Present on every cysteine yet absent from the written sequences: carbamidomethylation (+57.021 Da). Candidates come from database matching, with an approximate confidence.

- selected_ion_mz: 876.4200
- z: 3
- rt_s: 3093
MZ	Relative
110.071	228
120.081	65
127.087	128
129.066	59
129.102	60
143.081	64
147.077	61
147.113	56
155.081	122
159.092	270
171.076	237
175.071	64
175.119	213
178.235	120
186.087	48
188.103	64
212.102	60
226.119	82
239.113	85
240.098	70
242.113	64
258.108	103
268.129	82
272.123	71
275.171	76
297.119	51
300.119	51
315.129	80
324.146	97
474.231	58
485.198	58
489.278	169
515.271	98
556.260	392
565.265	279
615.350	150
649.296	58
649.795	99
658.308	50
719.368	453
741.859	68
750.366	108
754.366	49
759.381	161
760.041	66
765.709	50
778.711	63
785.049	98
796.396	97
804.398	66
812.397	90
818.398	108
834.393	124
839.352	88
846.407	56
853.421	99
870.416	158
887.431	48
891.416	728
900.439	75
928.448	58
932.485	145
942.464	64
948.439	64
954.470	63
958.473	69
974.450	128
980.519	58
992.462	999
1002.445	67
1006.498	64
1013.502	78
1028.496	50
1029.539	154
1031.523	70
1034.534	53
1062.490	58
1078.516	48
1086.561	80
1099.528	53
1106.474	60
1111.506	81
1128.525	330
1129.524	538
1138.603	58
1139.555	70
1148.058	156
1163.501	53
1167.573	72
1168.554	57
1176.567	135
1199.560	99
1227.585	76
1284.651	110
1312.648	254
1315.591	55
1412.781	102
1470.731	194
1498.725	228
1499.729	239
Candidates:
1) SSTGPGEQLRN(+0.98)ALWHTGDTESQVR (confidence 0.98)
Modified residues: deamidation on N11; Backbone bonds with an ion: 17 of 23; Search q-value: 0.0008; From protein: Cartilage oligomeric matrix protein (COMP, P49747); Position in protein: 642-665; Taxon: Homo sapiens; Order not shown by the fragments: G6-E7, L9-R10, T19-E20, S21-V23
Peaks accounted for: 175.119: y1, 489.278: y4, 719.368: y6, 834.393: y7, 891.416: y8, 992.462: y9, 1129.524: y10, 565.265: y10++, 1315.591: y11, 658.308: y11++, 1499.729: y13, 750.366: y13++, 942.464: y16++, 1006.498: y17++, 1099.528: y19++, 1148.058: y20++, 1176.567: y21++, 175.071: b2, 1013.502: b10, 1128.525: b11, 1199.560: b12, 1312.648: b13, 1498.725: b14, 818.398: b15++, 974.450: y9-H2O, 649.296: y11-H2O++, 649.795: y11-NH3++, 1167.573: y21-H2O++, 258.108: b3-H2O, 315.129: b4-H2O, 1111.506: b11-NH3, 556.260: b11-NH3++, 147.077: a2, 1284.651: a13, 1470.731: a14, 870.416: precursor-H2O+++, 127.087: int GP-CO, 155.081: int GP, 212.102: int GPG, 239.113: int HT, 324.146: int WH, 110.071: immonium H, 159.092: immonium W

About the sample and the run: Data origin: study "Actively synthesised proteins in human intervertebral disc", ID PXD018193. Sample origin: Homo sapiens. The sample: material: annulus fibrosus; treatment: ex vivo explant culture with heavy arginine and lysine in hypoxia (1% oxygen); time: 7 days; medium: arginine- and lysine-free alpha-MEM with 10% dialysed FBS, Arg6 and Lys4. Peptides were generated by digestion with trypsin. Peptides were fragmented with HCD and the spectra were recorded on Orbitrap Fusion Lumos.